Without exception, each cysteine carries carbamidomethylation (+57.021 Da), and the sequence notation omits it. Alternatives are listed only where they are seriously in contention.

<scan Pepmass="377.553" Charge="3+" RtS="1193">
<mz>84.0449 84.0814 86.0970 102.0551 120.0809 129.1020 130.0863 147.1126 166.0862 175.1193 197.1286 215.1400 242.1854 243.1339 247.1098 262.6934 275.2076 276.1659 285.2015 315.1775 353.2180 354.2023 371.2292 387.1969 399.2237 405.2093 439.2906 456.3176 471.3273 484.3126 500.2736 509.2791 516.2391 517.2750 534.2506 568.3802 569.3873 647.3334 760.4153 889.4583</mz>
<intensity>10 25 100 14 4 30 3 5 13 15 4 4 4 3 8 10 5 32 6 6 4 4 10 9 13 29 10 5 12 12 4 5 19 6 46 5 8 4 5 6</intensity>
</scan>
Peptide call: IKELLEETR (0.99)
Formula: C49H87N13O17
Calculated mass: 1129.6343 Da
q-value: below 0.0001
Protein match: Choline kinase N-terminal domain-containing protein (SMACR_12598, A0A8S8ZH43)
Position in protein: 697-705
Taxon: Sordaria macrospora
Residues the ladder does not order: none
Ion assignments: 175.1193 -> y1 +R, 276.1659 -> y2 +T, 405.2093 -> y3 +E, 534.2506 -> y4 +E, 647.3334 -> y5 +L, 760.4153 -> y6 +L, 889.4583 -> y7 +E, 509.2791 -> y8++ +K, 242.1854 -> b2 +IK, 371.2292 -> b3 +E, 484.3126 -> b4 +L, 387.1969 -> y3-H2O, 516.2391 -> y4-H2O, 500.2736 -> y8-H2O++, 353.2180 -> b3-H2O, 354.2023 -> b3-NH3, 456.3176 -> a4, 215.1400 -> int. EL-CO, 243.1339 -> int. EL, 84.0449 -> Imm-E-H2O, 84.0814 -> Imm-K-NH3, 86.0970 -> Imm-L/I, 102.0551 -> Imm-E

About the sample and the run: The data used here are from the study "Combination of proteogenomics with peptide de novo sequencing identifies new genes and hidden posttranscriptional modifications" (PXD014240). This sample is of Sordaria macrospora origin. Experimental condition: strain: R19027 (wild type); genotype: wild type; genome: PRJNA391581; material: mycelium; time: 7 days; medium: BMM liquid medium; method: trypsin digestion, pH 8. Proteolysis was carried out with trypsin.